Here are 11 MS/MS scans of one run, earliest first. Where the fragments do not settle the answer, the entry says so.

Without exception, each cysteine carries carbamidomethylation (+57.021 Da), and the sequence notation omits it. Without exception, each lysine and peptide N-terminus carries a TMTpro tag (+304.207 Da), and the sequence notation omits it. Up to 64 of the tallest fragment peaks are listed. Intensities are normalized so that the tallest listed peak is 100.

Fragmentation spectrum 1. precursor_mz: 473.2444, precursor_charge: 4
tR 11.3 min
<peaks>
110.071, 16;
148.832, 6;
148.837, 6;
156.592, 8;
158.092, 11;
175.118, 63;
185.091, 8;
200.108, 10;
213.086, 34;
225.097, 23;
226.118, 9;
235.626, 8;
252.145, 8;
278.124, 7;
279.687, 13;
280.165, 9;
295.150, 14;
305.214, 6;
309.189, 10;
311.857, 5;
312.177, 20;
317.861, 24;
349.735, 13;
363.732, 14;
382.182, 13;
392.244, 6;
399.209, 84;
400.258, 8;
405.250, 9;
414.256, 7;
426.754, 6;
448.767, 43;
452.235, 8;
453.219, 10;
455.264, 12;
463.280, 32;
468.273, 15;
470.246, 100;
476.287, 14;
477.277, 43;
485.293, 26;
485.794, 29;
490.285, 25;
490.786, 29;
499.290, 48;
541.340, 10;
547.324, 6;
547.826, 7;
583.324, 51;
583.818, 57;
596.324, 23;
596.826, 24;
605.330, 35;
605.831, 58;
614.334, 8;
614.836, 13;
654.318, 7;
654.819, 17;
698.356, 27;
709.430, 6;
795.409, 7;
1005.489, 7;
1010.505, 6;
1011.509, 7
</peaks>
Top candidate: PRPATS(ph)TPDLASHR
Posterior probability: 0.70
Other contenders: PRPAT(ph)STPDLASHR - 0.20; PRPATST(ph)PDLASHR - 0.10
Too few site-determining ions to place the modification firmly.
Fragment matches, taking the likeliest candidate:
| m/z | ion |
|---|---|
| 470.246 | y4 |
| 399.209 | y3 |
| 175.118 | y1 |
| 583.324 | y5 |
| 499.290 | b7-H3PO4++ |
| 448.767 | b6-H3PO4++ |
| 605.330 | b9-H3PO4++ |
| 213.086 | internal PD |
| 698.356 | y6 |
| 225.097 | internal SH |
| 312.177 | y2 |
| 110.071 | immonium H |
| 295.150 | y2-NH3 |
| 363.732 | b4++ |
| 382.182 | y3-NH3 |
| 279.687 | b2++ |
| 158.092 | y1-NH3 |
| 541.340 | b2-NH3 |
| 453.219 | y4-NH3 |
| 200.108 | y3++ |
| 405.250 | b5-H2O++ |
| 235.626 | y4++ |
| 452.235 | y4-H2O |
| 185.091 | internal PD-CO |
| 156.592 | y2++ |
| 795.409 | y7 |
| 414.256 | b5++ |
| 654.318 | b9++ |
| 305.214 | tag ion |
| 709.430 | b4-NH3 |

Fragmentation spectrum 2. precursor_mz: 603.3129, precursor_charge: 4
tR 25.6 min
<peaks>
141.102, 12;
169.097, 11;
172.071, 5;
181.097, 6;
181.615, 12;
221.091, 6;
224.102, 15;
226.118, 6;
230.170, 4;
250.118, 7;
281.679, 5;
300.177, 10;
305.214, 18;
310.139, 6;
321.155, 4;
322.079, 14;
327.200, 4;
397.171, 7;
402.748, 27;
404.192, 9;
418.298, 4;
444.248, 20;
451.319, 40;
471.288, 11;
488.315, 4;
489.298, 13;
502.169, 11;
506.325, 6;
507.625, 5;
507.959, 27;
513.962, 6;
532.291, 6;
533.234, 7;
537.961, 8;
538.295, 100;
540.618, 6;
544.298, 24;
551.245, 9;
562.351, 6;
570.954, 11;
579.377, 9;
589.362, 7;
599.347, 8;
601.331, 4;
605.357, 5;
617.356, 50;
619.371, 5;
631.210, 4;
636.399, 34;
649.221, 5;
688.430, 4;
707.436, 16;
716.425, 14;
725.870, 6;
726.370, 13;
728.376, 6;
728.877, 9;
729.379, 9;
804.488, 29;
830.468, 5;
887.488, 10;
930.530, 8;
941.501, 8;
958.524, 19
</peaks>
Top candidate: PSQVNGAPGS(ph)PTEPAGQK
Posterior probability: 0.90
Other contenders: PSQVNGAPGSPT(ph)EPAGQK - 0.10
Too few site-determining ions to place the modification firmly.
Fragment matches, taking the likeliest candidate:
| m/z | ion |
|---|---|
| 617.356 | b3 |
| 451.319 | y1 |
| 636.399 | y3 |
| 804.488 | y5 |
| 402.748 | y5++ |
| 958.524 | b7 |
| 305.214 | tag ion |
| 707.436 | y4 |
| 716.425 | b4 |
| 322.079 | internal PGS(ph) |
| 489.298 | b2 |
| 471.288 | b2-H2O |
| 887.488 | b6 |
| 579.377 | y2 |
| 599.347 | b3-H2O |
| 930.530 | a7 |
| 941.501 | b7-NH3 |
| 589.362 | a3 |
| 226.118 | internal GAP |
| 562.351 | y2-NH3 |
| 649.221 | internal PGS(ph)PTE |
| 619.371 | y3-NH3 |
| 281.679 | y2-NH3++ |
| 830.468 | b5 |
| 688.430 | a4 |

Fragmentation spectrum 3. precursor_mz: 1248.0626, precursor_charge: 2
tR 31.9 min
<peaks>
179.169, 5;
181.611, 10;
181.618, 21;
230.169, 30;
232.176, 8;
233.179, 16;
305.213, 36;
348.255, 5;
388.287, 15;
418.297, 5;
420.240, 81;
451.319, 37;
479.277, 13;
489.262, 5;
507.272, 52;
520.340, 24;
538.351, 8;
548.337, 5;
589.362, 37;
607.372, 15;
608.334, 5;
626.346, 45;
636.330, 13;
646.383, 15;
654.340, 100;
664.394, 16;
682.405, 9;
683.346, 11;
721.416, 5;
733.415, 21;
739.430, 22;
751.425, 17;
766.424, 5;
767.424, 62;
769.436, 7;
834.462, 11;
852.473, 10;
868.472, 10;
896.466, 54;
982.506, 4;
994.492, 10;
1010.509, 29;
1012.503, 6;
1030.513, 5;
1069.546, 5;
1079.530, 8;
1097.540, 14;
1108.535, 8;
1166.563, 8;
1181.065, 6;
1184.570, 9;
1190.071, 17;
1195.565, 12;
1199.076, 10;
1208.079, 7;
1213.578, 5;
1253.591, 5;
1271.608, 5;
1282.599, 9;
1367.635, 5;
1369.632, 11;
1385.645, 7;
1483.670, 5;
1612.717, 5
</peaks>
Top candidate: DSFIENSSSNCTSGS(ph)SK
Posterior probability: 0.40
Other contenders: DSFIENSSSNCTSGSS(ph)K - 0.30; DSFIENSSSNCT(ph)SGSSK - 0.15; DSFIENSSSNCTS(ph)GSSK - 0.10
Too few site-determining ions to place the modification firmly.
Fragment matches, taking the likeliest candidate:
| m/z | ion |
|---|---|
| 654.340 | b3 |
| 420.240 | b1 |
| 767.424 | b4 |
| 896.466 | b5 |
| 507.272 | b2 |
| 626.346 | a3 |
| 451.319 | y1 |
| 305.213 | tag ion |
| 1010.509 | b6 |
| 520.340 | y2-H2O |
| 739.430 | a4 |
| 751.425 | y5-H3PO4 |
| 664.394 | y4-H3PO4 |
| 607.372 | y3-H3PO4 |
| 1097.540 | b7 |
| 479.277 | a2 |
| 636.330 | b3-H2O |
| 1199.076 | precursor-H3PO4++ |
| 868.472 | a5 |
| 852.473 | y6-H3PO4 |
| 1184.570 | b8 |
| 1166.563 | b8-H2O |
| 538.351 | y2 |
| 1079.530 | b7-H2O |
| 1385.645 | b10 |
| 1012.503 | y7-H3PO4 |
| 489.262 | b2-H2O |
| 1213.578 | y9-H3PO4 |
| 1271.608 | b9 |
| 1253.591 | b9-H2O |
| 1069.546 | a7 |
| 1367.635 | b10-H2O |

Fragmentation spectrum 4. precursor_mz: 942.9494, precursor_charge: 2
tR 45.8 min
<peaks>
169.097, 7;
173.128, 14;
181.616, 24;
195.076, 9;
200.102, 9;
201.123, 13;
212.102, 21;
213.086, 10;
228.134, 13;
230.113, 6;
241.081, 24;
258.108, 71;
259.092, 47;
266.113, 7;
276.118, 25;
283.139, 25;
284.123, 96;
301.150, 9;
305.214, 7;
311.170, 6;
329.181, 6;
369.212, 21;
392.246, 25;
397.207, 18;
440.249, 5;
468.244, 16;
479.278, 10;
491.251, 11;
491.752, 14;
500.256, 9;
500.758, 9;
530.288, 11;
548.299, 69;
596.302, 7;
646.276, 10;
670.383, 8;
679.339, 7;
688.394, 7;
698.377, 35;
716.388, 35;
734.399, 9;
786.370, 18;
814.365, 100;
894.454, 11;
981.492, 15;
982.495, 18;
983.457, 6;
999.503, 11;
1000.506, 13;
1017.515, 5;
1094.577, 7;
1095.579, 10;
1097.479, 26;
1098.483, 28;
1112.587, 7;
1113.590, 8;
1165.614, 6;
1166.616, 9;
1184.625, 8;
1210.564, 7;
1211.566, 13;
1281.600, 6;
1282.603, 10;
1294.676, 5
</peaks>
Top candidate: SSS(ph)PAPADIAQTVQE
Posterior probability: 0.98
Fragment matches:
| m/z | ion |
|---|---|
| 814.365 | b5 |
| 284.123 | internal PAD |
| 258.108 | y2-H2O |
| 548.299 | b3-H3PO4 |
| 259.092 | y2-NH3 |
| 716.388 | b5-H3PO4 |
| 1098.483 | b8 isotope |
| 1097.479 | b8 |
| 283.139 | internal AQT-H2O |
| 276.118 | y2 |
| 392.246 | b1 |
| 397.207 | internal PADI |
| 786.370 | a5 |
| 468.244 | internal PADIA |
| 1000.506 | b8-H3PO4 isotope |
| 999.503 | b8-H3PO4 |
| 479.278 | b2 |
| 646.276 | b3 |
| 301.150 | internal AQT |
| 1113.590 | b9-H3PO4 isotope |
| 1210.564 | b9 |
| 305.214 | tag ion |
| 1112.587 | b9-H3PO4 |
| 596.302 | internal PADIAQ |
| 311.170 | internal QTV-H2O |
| 1281.600 | b10 |
| 329.181 | internal QTV |

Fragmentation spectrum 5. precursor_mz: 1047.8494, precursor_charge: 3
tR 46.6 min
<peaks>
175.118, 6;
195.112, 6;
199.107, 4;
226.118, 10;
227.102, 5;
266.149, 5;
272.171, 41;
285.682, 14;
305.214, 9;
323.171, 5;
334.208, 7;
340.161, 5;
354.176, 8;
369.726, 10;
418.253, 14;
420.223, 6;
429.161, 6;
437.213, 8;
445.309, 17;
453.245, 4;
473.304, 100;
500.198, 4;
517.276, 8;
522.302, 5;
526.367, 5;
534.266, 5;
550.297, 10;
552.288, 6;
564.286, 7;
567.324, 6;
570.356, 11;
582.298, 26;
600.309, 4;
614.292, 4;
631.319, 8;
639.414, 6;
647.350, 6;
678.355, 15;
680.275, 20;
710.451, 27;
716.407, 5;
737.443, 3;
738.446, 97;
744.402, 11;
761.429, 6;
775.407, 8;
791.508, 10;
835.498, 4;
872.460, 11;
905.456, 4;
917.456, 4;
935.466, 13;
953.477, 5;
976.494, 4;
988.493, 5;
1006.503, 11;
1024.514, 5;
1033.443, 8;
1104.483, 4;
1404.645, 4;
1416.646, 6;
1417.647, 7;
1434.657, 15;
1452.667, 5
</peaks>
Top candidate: PAPPAPPPPQNLQPESDAPQQPGSS(ph)PR
Posterior probability: 0.85
Other contenders: PAPPAPPPPQNLQPESDAPQQPGS(ph)SPR - 0.05
Too few site-determining ions to place the modification firmly.
Fragment matches, taking the likeliest candidate:
| m/z | ion |
|---|---|
| 473.304 | b2 |
| 738.446 | b5 |
| 272.171 | y2 |
| 710.451 | a5 |
| 582.298 | y6-H3PO4 |
| 680.275 | y6 |
| 445.309 | a2 |
| 678.355 | internal PPQNLQ |
| 1434.657 | y14-H3PO4 |
| 935.466 | y9-H3PO4 |
| 1006.503 | y10-H3PO4 |
| 570.356 | b3 |
| 226.118 | internal PQ |
| 550.297 | internal PPQNL |
| 305.214 | tag ion |
| 1033.443 | y9 |
| 631.319 | internal PPPPQN |
| 354.176 | internal PQQ |
| 437.213 | internal PPQN |
| 517.276 | internal PPPPQ |
| 175.118 | y1 |
| 647.350 | internal PPPQNL |
| 429.161 | internal PESD |
| 420.223 | internal PPPQ |
| 195.112 | internal PP |
| 266.149 | internal APP |
| 227.102 | internal PE |
| 323.171 | internal PPQ |
| 340.161 | internal PQN |
| 534.266 | internal PPPQN |
| 500.198 | internal PESDA |
| 835.498 | b6 |
| 1104.483 | y10 |
| 453.245 | internal PQNL |
| 199.107 | internal PE-CO |

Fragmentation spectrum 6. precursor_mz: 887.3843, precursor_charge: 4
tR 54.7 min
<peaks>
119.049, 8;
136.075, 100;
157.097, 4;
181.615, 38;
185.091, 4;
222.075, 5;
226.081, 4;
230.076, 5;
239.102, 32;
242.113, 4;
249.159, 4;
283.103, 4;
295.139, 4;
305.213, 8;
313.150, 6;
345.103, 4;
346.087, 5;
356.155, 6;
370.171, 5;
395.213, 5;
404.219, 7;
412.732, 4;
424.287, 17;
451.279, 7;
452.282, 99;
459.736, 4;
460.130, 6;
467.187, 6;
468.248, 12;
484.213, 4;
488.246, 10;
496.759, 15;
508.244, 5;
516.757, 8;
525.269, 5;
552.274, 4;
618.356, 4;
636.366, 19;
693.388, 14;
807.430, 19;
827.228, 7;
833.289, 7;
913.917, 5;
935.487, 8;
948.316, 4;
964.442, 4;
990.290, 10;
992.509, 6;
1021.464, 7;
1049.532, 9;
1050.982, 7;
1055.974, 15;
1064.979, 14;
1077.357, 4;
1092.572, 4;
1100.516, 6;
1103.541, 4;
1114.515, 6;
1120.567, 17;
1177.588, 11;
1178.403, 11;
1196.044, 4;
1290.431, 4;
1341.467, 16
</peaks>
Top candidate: FPSGNQGGAGPSQGSGGGTGGSVYTEDNDDDLYG with a sodium ion in place of a proton (+21.982 Da); the site is not settled
Posterior probability: 0.40
Fragment matches:
| m/z | ion |
|---|---|
| 136.075 | immonium Y |
| 452.282 | b1 |
| 239.102 | y2 |
| 636.366 | b3 |
| 807.430 | b5 |
| 1120.567 | b9 |
| 424.287 | a1 |
| 1341.467 | y11 |
| 693.388 | b4 |
| 1177.588 | b10 |
| 1178.403 | y10 |
| 1049.532 | b8 |
| 935.487 | b6 |
| 305.213 | tag ion |
| 833.289 | y7 |
| 356.155 | internal PSGN |
| 313.150 | internal PSQ |
| 992.509 | b7 |
| 460.130 | internal DNDD |
| 370.171 | internal GPSQ |
| 230.076 | internal DN |
| 618.356 | b3-H2O |
| 948.316 | y8 |
| 185.091 | internal PS |
| 1103.541 | b9-NH3 |
| 157.097 | internal PS-CO |
| 484.213 | internal PSGNQ |
| 295.139 | internal PSQ-H2O |
| 345.103 | internal DND |
| 242.113 | internal PSG |
| 1092.572 | a9 |
| 1077.357 | y9 |

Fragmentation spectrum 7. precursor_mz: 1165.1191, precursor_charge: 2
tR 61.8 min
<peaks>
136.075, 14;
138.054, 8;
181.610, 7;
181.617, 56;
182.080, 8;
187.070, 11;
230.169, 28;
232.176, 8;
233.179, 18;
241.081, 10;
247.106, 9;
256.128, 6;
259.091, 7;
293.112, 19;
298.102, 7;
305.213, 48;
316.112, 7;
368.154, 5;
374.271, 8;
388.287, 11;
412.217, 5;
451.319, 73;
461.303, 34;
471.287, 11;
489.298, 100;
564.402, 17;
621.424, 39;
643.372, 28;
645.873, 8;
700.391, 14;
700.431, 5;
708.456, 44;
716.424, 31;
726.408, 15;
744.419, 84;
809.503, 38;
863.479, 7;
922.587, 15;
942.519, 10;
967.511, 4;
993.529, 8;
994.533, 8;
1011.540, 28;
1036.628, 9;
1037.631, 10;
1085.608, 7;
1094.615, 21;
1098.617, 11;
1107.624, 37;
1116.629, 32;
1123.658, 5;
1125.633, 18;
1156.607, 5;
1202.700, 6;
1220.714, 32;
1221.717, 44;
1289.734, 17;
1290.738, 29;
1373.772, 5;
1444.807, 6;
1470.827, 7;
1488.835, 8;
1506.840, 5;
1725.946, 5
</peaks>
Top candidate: PSPGTPTS(ph)PSNLTSGLK
Posterior probability: 0.99
Fragment matches:
| m/z | ion |
|---|---|
| 489.298 | b2 |
| 744.419 | b5 |
| 451.319 | y1 |
| 305.213 | tag ion |
| 708.456 | y4 |
| 1221.717 | y9 isotope |
| 621.424 | y3 |
| 809.503 | y5 |
| 461.303 | a2 |
| 1220.714 | y9 |
| 716.424 | a5 |
| 1011.540 | b8-H3PO4 |
| 643.372 | b4 |
| 564.402 | y2 |
| 1289.734 | y10-H3PO4 |
| 922.587 | y6 |
| 726.408 | b5-H2O |
| 471.287 | b2-H2O |
| 1037.631 | y7 isotope |
| 942.519 | b7 |
| 1036.628 | y7 |
| 374.271 | a1 |
| 1202.700 | y9-H2O |
| 256.128 | internal PGT |
| 1123.658 | y8 |
| 412.217 | internal PSNL |
| 1156.607 | precursor-NH3++ |

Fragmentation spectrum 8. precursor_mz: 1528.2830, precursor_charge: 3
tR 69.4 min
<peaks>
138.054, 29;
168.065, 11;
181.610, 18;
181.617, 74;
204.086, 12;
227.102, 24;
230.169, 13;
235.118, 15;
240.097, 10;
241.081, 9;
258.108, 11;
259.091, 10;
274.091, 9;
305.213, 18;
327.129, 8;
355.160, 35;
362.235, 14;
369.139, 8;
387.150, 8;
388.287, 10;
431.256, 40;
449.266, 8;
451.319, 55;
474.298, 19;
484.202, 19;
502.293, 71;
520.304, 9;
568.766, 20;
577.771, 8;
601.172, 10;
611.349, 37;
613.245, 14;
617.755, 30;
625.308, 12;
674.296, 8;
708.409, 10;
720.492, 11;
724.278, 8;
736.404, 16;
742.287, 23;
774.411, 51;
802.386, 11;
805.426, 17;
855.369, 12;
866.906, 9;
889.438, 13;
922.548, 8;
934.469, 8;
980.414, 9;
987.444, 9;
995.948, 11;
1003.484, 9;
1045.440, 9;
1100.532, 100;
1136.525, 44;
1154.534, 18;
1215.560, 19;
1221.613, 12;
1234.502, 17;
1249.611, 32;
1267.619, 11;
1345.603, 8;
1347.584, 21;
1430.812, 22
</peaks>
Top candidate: GSAPHS(ph)ES(ph)DLPEQEEEILGS(ph)DDDEQEDPNDYCK
Posterior probability: 0.45
Other contenders: GS(ph)APHS(ph)ESDLPEQEEEILGS(ph)DDDEQEDPNDYCK - 0.25; GS(ph)APHSES(ph)DLPEQEEEILGS(ph)DDDEQEDPNDYCK - 0.15
Too few site-determining ions to place the modification firmly.
Fragment matches, taking the likeliest candidate:
| m/z | ion |
|---|---|
| 1100.532 | y6 |
| 502.293 | b3-H2O |
| 451.319 | y1 |
| 774.411 | y3 |
| 431.256 | b2-H2O |
| 611.349 | y2 |
| 355.160 | internal PEQ |
| 617.755 | b9-H3PO4++ |
| 227.102 | internal PE |
| 742.287 | internal PEQEEE |
| 1347.584 | b10-H3PO4 |
| 484.202 | internal PEQE |
| 1215.560 | y7 |
| 305.213 | tag ion |
| 1234.502 | b9-H3PO4 |
| 736.404 | b5-H2O |
| 235.118 | internal PH |
| 362.235 | b1 |
| 613.245 | internal PEQEE |
| 889.438 | y4 |
| 258.108 | internal EQ |
| 259.091 | internal EE |
| 240.097 | internal EQ-H2O |
| 1003.484 | y5 |
| 241.081 | internal EE-H2O |
| 520.304 | b3 |
| 980.414 | b15-H3PO4++ |
| 369.139 | internal EQE-H2O |
| 387.150 | internal EQE |
| 674.296 | b10-H3PO4++ |
| 327.129 | internal DPN |
| 449.266 | b2 |

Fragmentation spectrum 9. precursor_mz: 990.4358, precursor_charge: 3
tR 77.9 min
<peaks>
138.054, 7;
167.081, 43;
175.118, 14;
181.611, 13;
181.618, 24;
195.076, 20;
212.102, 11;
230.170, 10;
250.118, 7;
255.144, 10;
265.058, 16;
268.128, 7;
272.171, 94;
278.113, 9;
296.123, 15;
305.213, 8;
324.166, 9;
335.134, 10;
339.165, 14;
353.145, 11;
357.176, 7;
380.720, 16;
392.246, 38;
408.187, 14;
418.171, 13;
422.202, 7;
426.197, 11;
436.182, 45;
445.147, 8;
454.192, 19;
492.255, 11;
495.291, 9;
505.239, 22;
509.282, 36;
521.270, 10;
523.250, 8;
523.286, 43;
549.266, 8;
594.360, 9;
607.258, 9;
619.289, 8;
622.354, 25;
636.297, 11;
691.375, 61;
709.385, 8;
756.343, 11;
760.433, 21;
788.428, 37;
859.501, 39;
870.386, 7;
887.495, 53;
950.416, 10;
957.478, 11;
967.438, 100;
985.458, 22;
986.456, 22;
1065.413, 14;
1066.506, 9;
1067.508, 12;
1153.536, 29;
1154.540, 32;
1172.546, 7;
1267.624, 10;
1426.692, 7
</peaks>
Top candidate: SMVS(ph)PVPS(ph)PTGTISVPNSCPAS(ph)PR
Posterior probability: 0.75
Other contenders: SMVS(ph)PVPSPTGT(ph)ISVPNSCPAS(ph)PR - 0.10; SMVS(ph)PVPSPT(ph)GTISVPNSCPAS(ph)PR - 0.05
Too few site-determining ions to place the modification firmly.
Fragment matches, taking the likeliest candidate:
| m/z | ion |
|---|---|
| 967.438 | y9-H3PO4 |
| 272.171 | y2 |
| 691.375 | b4-H3PO4 |
| 887.495 | b6-H3PO4 |
| 523.286 | b2 |
| 392.246 | b1 |
| 788.428 | b5-H3PO4 |
| 509.282 | y5-H3PO4 |
| 1154.540 | y11-H3PO4 isotope |
| 1153.536 | y11-H3PO4 |
| 622.354 | b3 |
| 265.058 | internal S(ph)P |
| 1065.413 | y9 |
| 175.118 | y1 |
| 756.343 | y7-H3PO4 |
| 212.102 | internal PN |
| 255.144 | y2-NH3 |
| 594.360 | a3 |
| 607.258 | y5 |
| 1066.506 | y10-H3PO4 |
| 495.291 | a2 |
| 305.213 | tag ion |
| 357.176 | internal PTGT |
| 870.386 | y8-H3PO4 |

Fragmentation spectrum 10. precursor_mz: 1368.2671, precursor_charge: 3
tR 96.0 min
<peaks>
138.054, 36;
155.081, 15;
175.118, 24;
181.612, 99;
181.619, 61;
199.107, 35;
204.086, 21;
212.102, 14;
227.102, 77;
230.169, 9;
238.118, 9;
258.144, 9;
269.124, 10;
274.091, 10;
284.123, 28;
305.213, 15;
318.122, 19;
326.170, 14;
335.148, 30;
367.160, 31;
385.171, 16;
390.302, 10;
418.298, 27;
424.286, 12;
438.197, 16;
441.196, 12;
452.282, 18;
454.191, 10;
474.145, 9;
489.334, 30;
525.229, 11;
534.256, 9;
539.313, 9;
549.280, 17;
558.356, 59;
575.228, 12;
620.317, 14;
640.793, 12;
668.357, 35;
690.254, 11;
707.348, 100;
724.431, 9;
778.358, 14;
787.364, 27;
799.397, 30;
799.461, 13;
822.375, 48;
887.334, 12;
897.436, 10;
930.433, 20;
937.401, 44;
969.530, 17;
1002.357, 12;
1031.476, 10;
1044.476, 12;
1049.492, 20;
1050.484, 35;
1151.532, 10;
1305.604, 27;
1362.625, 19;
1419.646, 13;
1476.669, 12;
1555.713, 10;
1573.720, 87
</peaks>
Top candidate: LAS(ph)PSGS(ph)TSSGLEVVAPEGT(ph)SAPGGGPGTLDDSATICR
Posterior probability: 0.95
Fragment matches:
| m/z | ion |
|---|---|
| 707.348 | y6 |
| 1573.720 | y16 |
| 227.102 | internal PE |
| 558.356 | b3-H3PO4 |
| 822.375 | y7 |
| 937.401 | y8 |
| 199.107 | internal PE-CO |
| 1050.484 | y9 |
| 489.334 | b2 |
| 335.148 | y2 |
| 284.123 | internal PEG |
| 1305.604 | y12 |
| 418.298 | b1 |
| 787.364 | y16++ |
| 175.118 | y1 |
| 318.122 | y2-NH3 |
| 1362.625 | y13 |
| 549.280 | y4 |
| 155.081 | internal PG |
| 305.213 | tag ion |
| 212.102 | internal PGG |
| 778.358 | y16-H2O++ |
| 620.317 | y5 |
| 799.461 | b6-H3PO4 |
| 1419.646 | y14 |
| 1476.669 | y15 |
| 390.302 | a1 |
| 1151.532 | y10 |
| 1555.713 | y16-H2O |
| 897.436 | b6 |
| 269.124 | internal PGGG |
| 258.144 | internal SGL |

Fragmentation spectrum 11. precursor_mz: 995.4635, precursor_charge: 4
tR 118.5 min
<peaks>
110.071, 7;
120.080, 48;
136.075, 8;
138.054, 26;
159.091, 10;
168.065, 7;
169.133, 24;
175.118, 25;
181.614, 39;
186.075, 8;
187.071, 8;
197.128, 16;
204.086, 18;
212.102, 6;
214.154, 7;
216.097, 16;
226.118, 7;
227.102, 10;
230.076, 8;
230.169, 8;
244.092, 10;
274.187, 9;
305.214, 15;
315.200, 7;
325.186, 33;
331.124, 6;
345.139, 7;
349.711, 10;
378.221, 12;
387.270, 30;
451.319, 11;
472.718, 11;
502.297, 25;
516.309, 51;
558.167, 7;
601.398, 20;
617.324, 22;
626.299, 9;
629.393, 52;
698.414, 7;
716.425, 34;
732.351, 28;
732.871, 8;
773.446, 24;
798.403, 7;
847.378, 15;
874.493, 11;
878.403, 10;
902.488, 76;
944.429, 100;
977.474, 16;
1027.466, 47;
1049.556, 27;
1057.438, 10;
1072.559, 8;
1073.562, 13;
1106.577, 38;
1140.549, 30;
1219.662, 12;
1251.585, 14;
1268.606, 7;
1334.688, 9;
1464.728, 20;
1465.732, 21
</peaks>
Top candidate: PNISGEFGLDNFDSQFTNEPVQLT(ph)PDDDDIVR
Posterior probability: 0.99
Fragment matches:
| m/z | ion |
|---|---|
| 944.429 | y8 |
| 902.488 | b6 |
| 629.393 | b3 |
| 516.309 | b2 |
| 120.080 | immonium F |
| 1027.466 | y17++ |
| 1106.577 | b8 |
| 716.425 | b4 |
| 325.186 | internal PVQ |
| 1140.549 | y10-H3PO4 |
| 387.270 | y3 |
| 732.351 | y6 |
| 1049.556 | b7 |
| 175.118 | y1 |
| 502.297 | y4 |
| 169.133 | internal PV-CO |
| 773.446 | b5 |
| 617.324 | y5 |
| 1465.732 | y13-H3PO4 isotope |
| 1464.728 | y13-H3PO4 |
| 601.398 | a3 |
| 197.128 | internal PV |
| 216.097 | internal SQ |
| 305.214 | tag ion |
| 847.378 | y7 |
| 1219.662 | b9 |
| 472.718 | y8++ |
| 874.493 | a6 |
| 227.102 | internal EP |
| 244.092 | internal NE |
| 1334.688 | b10 |
| 274.187 | y2 |
| 187.071 | internal GE |
| 732.871 | y13-H3PO4++ |
| 230.076 | internal DN |
| 345.139 | internal TNE |
| 698.414 | b4-H2O |
| 558.167 | internal PDDDD |
| 1268.606 | y11-H3PO4 |
| 331.124 | internal DSQ |

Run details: Sample origin: Homo sapiens. Experimental condition: strain: RPE1; material: cells; tmt mix: wild type and Cdh1 mutant, barasertib and untreated. Proteolysis was carried out with trypsin. The instrument was Orbitrap Eclipse, and the fragmentation method was HCD.